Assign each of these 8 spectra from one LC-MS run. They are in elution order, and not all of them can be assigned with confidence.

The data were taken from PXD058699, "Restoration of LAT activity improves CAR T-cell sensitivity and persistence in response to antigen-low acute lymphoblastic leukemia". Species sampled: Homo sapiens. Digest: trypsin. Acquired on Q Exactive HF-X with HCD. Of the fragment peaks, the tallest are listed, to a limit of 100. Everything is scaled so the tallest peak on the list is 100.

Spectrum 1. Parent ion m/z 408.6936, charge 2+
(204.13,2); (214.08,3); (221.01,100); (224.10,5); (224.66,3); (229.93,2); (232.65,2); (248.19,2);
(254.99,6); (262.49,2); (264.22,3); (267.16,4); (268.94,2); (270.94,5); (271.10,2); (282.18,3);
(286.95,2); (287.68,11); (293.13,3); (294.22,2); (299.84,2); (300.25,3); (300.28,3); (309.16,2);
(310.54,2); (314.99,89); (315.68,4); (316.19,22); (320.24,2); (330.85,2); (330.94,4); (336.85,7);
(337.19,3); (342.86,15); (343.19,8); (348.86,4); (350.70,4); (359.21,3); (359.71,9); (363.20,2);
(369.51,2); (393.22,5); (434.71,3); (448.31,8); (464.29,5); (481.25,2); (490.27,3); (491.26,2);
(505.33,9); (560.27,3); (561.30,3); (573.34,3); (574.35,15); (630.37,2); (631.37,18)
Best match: SGS(ph)GPSLK(+4) 0.45
Measured neutral mass: 815.373 Da
Labelled peaks: 214.08 [b(3)-98], 224.66 [y(4)^2+], 264.22 [y(2)], 271.10 [b(4)-98], 287.68 [y(6)-98^2+], 316.19 [y(7)-98^2+], 359.71 [precursor-98^2+], 448.31 [y(4)], 505.33 [y(5)], 574.35 [y(6)-98], 631.37 [y(7)-98]

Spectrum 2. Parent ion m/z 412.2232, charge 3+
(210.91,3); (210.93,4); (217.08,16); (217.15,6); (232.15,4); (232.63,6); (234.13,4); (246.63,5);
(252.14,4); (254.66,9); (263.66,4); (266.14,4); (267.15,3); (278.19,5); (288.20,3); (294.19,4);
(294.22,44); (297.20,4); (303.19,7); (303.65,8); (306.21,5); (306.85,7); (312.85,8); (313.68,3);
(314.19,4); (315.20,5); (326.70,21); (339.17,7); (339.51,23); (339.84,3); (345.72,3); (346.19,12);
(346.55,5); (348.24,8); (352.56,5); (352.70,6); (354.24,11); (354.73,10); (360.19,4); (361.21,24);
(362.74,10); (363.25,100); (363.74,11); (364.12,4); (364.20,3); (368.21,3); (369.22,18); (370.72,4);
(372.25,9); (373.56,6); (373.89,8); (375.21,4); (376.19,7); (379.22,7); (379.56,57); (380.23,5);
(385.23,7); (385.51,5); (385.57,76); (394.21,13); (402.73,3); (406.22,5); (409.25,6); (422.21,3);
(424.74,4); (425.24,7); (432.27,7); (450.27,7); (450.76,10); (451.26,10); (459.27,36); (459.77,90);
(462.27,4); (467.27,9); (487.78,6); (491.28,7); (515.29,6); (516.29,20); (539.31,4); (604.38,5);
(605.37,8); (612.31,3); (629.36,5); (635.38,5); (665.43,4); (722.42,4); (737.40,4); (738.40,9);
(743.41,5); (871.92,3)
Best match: R(+6)R(+6)S(ph)NLFTSR(+6) 0.35; R(+6)R(+6)S(ph)NIFTSR(+6) 0.15
Leucine and isoleucine cannot be told apart here.
Measured neutral mass: 1233.648 Da
Labelled peaks, taking the likeliest candidate: 246.63 [b(3)^2+], 254.66 [b(4)-98^2+], 303.65 [b(4)^2+], 360.19 [b(5)^2+], 369.22 [y(3)], 379.56 [precursor-98^3+], 406.22 [precursor-18^3+], 487.78 [y(8)-98^2+], 516.29 [y(4)], 629.36 [y(5)], 743.41 [y(6)]

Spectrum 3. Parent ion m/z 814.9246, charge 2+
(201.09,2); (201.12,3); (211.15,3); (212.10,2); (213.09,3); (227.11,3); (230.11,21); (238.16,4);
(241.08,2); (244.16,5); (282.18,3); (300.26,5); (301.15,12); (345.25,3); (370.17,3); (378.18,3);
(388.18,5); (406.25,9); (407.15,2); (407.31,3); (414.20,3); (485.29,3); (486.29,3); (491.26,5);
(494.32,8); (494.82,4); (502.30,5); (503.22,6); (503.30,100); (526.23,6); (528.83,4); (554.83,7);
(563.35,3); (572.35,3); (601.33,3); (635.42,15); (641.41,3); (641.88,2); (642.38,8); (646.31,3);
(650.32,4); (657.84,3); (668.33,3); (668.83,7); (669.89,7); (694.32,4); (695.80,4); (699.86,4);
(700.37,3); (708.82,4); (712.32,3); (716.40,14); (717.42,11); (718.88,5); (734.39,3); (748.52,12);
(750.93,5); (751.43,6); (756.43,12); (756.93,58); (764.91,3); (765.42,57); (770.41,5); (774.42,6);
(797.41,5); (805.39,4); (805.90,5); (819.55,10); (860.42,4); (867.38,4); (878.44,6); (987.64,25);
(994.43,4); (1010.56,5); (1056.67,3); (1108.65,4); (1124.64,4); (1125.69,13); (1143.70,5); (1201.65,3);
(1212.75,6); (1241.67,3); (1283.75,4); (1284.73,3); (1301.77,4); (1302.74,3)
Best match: TQASSS(ph)PAALK(+4)PPAGR(+6) 0.98
Chemical formula: C59[13C]6H108[2H]4N21O25P | Taxon: Homo sapiens | Measured neutral mass: 1627.835 Da
Labelled peaks: 212.10 [b(2)-18], 213.09 [b(2)-17], 230.11 [b(2)], 238.16 [y(2)], 301.15 [b(3)], 370.17 [b(4)-18], 388.18 [b(4)], 406.25 [y(4)], 486.29 [y(5)-17], 494.32 [y(10)^2+], 503.30 [y(5)], 528.83 [y(11)-98^2+], 572.35 [y(12)-98^2+], 635.42 [y(6)], 700.37 [y(14)^2+], 748.52 [y(7)], 819.55 [y(8)], 987.64 [y(10)], 994.43 [b(10)], 1056.67 [y(11)-98], 1143.70 [y(12)-98], 1241.67 [y(12)], 1301.77 [y(14)-98]

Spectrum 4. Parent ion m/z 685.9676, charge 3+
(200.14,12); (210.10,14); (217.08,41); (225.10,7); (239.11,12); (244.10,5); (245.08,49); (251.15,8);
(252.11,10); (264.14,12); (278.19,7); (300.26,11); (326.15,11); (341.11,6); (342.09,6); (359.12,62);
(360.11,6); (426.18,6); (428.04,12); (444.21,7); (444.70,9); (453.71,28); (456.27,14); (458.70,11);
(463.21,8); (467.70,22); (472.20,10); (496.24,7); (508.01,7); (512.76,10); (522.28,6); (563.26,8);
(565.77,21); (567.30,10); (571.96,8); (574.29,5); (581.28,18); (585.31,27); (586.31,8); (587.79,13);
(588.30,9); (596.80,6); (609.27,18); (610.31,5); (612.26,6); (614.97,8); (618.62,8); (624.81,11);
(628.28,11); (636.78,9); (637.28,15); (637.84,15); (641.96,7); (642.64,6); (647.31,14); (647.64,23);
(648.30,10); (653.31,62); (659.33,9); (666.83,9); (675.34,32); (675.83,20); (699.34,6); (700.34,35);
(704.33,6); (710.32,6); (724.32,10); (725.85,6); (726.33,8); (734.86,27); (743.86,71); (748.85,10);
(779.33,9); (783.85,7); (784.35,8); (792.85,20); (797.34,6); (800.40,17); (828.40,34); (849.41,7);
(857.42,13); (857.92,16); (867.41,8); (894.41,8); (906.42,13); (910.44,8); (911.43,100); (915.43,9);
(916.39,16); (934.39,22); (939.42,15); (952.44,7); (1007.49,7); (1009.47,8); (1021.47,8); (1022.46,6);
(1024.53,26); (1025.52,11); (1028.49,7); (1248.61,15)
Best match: DENIHTSHIT(ph)QDEFQR(+6) 0.99
Chemical formula: C76[13C]6H125N26O34P | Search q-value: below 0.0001 | Taxon: Homo sapiens | Measured neutral mass: 2054.881 Da
Labelled peaks: 217.08 [a(2)], 225.10 [internal SH], 239.11 [internal HT], 244.10 [internal EN], 245.08 [b(2)], 251.15 [internal IH], 326.15 [internal HTS], 341.11 [b(3)-18], 342.09 [b(3)-17], 359.12 [b(3)], 444.21 [a(4)], 456.27 [y(3)], 458.70 [b(8)-18^2+], 463.21 [internal HTSH], 467.70 [b(8)^2+], 472.20 [b(4)], 512.76 [y(8)-98^2+], 565.77 [b(10)-98^2+], 567.30 [y(4)-18], 581.28 [y(9)-98^2+], 585.31 [y(4)], 609.27 [b(5)], 624.81 [y(10)-98^2+], 653.31 [precursor-98^3+], 675.34 [y(11)-98^2+], 700.34 [y(5)], 710.32 [b(6)], 724.32 [y(11)^2+], 743.86 [y(12)-98^2+], 779.33 [b(7)-18], 783.85 [y(12)-18^2+], 784.35 [y(12)-17^2+], 792.85 [y(12)^2+], 797.34 [b(7)], 800.40 [y(13)-98^2+], 828.40 [y(6)], 857.42 [y(14)-98^2+], 857.92 [y(14)-98^2+ M+1], 906.42 [y(14)^2+], 911.43 [y(7)-98], 916.39 [b(8)-18], 934.39 [b(8)], 1024.53 [y(8)-98], 1248.61 [y(10)-98]

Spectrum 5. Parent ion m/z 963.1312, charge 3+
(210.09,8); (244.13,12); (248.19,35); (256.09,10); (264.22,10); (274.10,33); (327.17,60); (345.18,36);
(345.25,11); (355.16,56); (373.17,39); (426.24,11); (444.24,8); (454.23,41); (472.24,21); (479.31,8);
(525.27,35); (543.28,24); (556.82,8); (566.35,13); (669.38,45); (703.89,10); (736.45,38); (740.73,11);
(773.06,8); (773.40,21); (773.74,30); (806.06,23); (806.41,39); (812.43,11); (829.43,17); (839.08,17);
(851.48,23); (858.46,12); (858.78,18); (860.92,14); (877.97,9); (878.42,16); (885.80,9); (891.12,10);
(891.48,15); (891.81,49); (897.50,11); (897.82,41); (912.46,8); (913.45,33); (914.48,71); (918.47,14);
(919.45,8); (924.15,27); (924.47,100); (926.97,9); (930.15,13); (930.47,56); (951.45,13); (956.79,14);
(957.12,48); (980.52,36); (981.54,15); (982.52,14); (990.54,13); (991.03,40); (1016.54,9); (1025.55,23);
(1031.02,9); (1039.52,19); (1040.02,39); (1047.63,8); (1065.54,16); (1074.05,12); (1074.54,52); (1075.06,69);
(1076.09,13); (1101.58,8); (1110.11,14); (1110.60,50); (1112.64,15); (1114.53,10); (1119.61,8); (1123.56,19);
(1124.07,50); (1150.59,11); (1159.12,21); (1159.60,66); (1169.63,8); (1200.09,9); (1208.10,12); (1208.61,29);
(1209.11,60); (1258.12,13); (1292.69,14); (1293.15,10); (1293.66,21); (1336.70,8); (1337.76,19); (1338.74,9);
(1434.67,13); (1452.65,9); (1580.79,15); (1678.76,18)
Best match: ESGVVAVS(ph)PEK(+4)SES(ph)PQK(+4)EDGLSSQLK(+4) 0.90; ESGVVAVS(ph)PEK(+4)S(ph)ESPQK(+4)EDGLSSQLK(+4) 0.05
Positional isomers that this scan does not fully resolve.
Chemical formula: C114H181[2H]12N31O51P2 | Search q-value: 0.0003 | Taxon: Homo sapiens | Measured neutral mass: 2886.372 Da
Labelled peaks, taking the likeliest candidate: 244.13 [internal SGV], 256.09 [b(3)-18], 264.22 [y(2)], 274.10 [b(3)], 345.18 [a(4)], 355.16 [b(4)-18], 373.17 [b(4)], 426.24 [y(8)^2+], 444.24 [a(5)], 454.23 [b(5)-18], 472.24 [b(5)], 479.31 [y(4)], 525.27 [b(6)-18], 543.28 [b(6)], 556.82 [y(10)^2+], 566.35 [y(5)], 669.38 [y(12)^2+], 703.89 [y(13)-98^2+], 736.45 [y(7)], 851.48 [y(8)], 860.92 [y(15)^2+], 918.47 [y(16)-17^2+], 926.97 [y(16)^2+], 930.47 [precursor-98^3+], 957.12 [precursor-18^3+], 980.52 [y(9)], 991.03 [y(18)-98^2+], 1031.02 [y(18)-18^2+], 1040.02 [y(18)^2+], 1074.54 [y(19)-98^2+], 1112.64 [y(10)], 1114.53 [y(19)-18^2+], 1124.07 [y(20)-98^2+], 1159.60 [y(21)-98^2+], 1209.11 [y(22)-98^2+], 1258.12 [y(22)^2+], 1337.76 [y(12)], 1452.65 [b(14)-98]

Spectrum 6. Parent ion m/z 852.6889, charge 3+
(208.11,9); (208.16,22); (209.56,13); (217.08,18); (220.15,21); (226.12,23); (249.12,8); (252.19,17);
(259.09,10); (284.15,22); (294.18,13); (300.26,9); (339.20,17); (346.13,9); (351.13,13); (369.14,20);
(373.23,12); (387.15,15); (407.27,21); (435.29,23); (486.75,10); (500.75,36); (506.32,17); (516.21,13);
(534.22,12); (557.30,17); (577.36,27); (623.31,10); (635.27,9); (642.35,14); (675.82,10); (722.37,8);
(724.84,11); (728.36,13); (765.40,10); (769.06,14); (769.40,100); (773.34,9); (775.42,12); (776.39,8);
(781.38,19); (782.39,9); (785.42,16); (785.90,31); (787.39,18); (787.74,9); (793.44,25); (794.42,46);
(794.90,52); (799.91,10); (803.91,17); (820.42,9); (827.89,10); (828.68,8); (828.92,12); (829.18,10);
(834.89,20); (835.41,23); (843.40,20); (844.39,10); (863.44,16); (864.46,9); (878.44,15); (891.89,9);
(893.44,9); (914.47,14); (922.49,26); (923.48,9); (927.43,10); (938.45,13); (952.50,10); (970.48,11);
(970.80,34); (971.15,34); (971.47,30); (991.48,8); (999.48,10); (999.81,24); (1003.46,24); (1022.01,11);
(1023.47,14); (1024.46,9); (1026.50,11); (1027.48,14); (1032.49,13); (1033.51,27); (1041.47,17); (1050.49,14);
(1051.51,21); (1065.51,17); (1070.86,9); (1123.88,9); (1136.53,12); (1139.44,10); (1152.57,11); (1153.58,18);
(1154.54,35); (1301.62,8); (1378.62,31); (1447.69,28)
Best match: ESSTFTDENPS(ph)ETEESEAAGGIGK(+4) 0.95
Chemical formula: C100H151[2H]4N26O50P | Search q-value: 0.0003 | Taxon: Homo sapiens | Measured neutral mass: 2555.045 Da
Labelled peaks: 208.16 [y(2)], 217.08 [b(2)], 387.15 [b(4)-18], 435.29 [y(5)], 506.32 [y(6)], 534.22 [b(5)-18], 577.36 [y(7)], 635.27 [b(6)-18], 675.82 [y(14)-98^2+], 773.34 [y(15)^2+], 775.42 [y(9)-18], 781.38 [y(16)-98^2+], 793.44 [y(9)], 922.49 [y(10)], 1033.51 [y(11)-18], 1152.57 [y(12)], 1447.69 [y(15)-98]

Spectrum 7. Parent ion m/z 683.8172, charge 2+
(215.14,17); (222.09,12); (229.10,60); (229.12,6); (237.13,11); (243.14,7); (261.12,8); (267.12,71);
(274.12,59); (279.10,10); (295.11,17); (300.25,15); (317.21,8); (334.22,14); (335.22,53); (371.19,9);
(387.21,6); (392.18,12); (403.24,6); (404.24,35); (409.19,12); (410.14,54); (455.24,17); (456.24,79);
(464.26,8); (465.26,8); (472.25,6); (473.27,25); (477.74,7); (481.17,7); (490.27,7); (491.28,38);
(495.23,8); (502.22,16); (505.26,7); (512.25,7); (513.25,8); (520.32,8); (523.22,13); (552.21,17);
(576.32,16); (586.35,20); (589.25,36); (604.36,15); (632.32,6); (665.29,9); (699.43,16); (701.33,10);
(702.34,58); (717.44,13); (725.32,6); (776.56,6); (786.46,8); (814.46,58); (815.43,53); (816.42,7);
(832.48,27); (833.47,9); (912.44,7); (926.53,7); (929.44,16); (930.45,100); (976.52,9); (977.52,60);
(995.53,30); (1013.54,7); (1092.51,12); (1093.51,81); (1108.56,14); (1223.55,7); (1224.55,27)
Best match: AAMYDIISS(ph)PSK(+4) 0.95
Chemical formula: C56H88[2H]4N13O22PS | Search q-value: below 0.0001 | Taxon: Homo sapiens | Measured neutral mass: 1365.620 Da
Labelled peaks: 229.12 [internal DI], 267.12 [internal MY-28], 274.12 [b(3)], 279.10 [internal YD], 295.11 [internal MY], 317.21 [y(3)-18], 335.22 [y(3)], 392.18 [internal YDI], 404.24 [y(4)-98], 410.14 [internal MYD], 491.28 [y(5)-98], 502.22 [y(4)], 505.26 [internal YDII], 523.22 [internal MYDI], 552.21 [b(5)], 589.25 [y(5)], 604.36 [y(6)-98], 665.29 [b(6)], 702.34 [y(6)], 717.44 [y(7)-98], 815.43 [y(7)], 832.48 [y(8)-98], 912.44 [y(8)-18], 930.45 [y(8)], 995.53 [y(9)-98], 1093.51 [y(9)], 1224.55 [y(10)]

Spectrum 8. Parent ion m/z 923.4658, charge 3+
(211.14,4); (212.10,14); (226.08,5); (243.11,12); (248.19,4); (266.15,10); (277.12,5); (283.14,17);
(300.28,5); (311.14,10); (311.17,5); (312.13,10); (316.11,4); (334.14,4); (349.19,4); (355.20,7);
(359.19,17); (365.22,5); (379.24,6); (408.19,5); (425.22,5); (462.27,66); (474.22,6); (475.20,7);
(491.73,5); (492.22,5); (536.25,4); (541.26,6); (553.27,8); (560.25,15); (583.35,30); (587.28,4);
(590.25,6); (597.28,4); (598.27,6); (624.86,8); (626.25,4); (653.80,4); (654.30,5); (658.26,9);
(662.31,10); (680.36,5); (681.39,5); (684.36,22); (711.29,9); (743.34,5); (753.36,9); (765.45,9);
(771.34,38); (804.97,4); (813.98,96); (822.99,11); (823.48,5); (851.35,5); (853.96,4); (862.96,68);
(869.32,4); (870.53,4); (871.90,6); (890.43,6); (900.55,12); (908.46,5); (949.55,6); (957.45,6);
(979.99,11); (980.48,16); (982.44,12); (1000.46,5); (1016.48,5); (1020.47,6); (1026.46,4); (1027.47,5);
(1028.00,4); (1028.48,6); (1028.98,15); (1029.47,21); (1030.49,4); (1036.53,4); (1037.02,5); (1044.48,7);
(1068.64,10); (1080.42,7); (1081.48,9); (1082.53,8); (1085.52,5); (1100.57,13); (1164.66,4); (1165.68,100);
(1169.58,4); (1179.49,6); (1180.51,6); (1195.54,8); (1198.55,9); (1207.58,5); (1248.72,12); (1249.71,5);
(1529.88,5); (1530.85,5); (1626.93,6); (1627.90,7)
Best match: YFEGEFTGLPPALT(ph)PPAPHSLLTAR(+6) 0.90
Chemical formula: C120[13C]6H189N30O38P | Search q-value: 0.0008 | Taxon: Homo sapiens | Measured neutral mass: 2767.376 Da
Labelled peaks: 266.15 [internal PPA], 283.14 [a(2)], 311.14 [b(2)], 316.11 [internal EGE], 334.14 [internal FEG], 365.22 [internal GLPP], 379.24 [internal LPPA], 560.25 [internal PPALT(ph)], 583.35 [y(11)^2+], 624.86 [y(12)-98^2+], 626.25 [b(5)], 765.45 [y(15)-98^2+], 813.98 [y(16)-98^2+], 853.96 [y(16)-18^2+], 862.96 [y(16)^2+], 870.53 [y(17)-98^2+], 900.55 [y(8)], 949.55 [y(19)-98^2+], 1016.48 [a(9)], 1026.46 [b(9)-18], 1044.48 [b(9)], 1068.64 [y(10)], 1165.68 [y(11)], 1248.72 [y(12)-98], 1529.88 [y(15)-98], 1530.85 [y(14)], 1626.93 [y(16)-98], 1627.90 [y(15)]